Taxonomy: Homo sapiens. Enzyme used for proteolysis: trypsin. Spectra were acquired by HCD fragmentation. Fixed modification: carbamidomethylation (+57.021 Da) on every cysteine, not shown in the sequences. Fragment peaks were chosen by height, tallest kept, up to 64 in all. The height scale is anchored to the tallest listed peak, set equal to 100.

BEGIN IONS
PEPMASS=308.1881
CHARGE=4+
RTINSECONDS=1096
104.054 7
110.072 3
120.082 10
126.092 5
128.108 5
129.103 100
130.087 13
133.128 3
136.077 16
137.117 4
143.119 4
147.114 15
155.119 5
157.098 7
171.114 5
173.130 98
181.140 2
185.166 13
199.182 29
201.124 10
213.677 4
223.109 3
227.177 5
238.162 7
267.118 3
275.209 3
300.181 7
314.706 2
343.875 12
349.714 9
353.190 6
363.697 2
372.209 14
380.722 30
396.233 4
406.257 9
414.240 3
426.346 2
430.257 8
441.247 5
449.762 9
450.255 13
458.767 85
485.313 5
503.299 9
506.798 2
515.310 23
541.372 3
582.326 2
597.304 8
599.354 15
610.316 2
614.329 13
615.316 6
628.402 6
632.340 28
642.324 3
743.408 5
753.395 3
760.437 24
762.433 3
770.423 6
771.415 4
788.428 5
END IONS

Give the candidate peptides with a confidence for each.
SLLGVKENNKK, probability 0.99

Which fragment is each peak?
y1-H2O+ (129.10), y1-NH3+ (130.09), internal LG-CO (143.12), y1+ (147.11), internal GV (157.10), internal LG (171.11), a2+ (173.13), internal LL-CO (199.18), b2+ (201.12), internal LL (227.18), y2+ (275.21), y9+++ (343.88), y6-NH3++ (372.21), y6++ (380.72), internal GVKE (414.24), y7++ (430.26), y8-H2O++ (449.76), y8-NH3++ (450.26), y8++ (458.77), y4+ (503.30), y9-NH3++ (506.80), y9++ (515.31), y5-H2O+ (614.33), y5-NH3+ (615.32), y5+ (632.34), y6-NH3+ (743.41), y6+ (760.44)

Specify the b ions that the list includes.
b2.

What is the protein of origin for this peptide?
RNA-binding protein with serine-rich domain 1 (RNPS1, Q15287), residues 10 to 20.

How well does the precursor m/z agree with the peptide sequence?
The m/z calculates to 308.1858, so the error is +7.6 ppm.

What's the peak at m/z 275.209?
The signal at m/z 275.209 is annotated y2+: the last 2 residues (KK), charge 1+.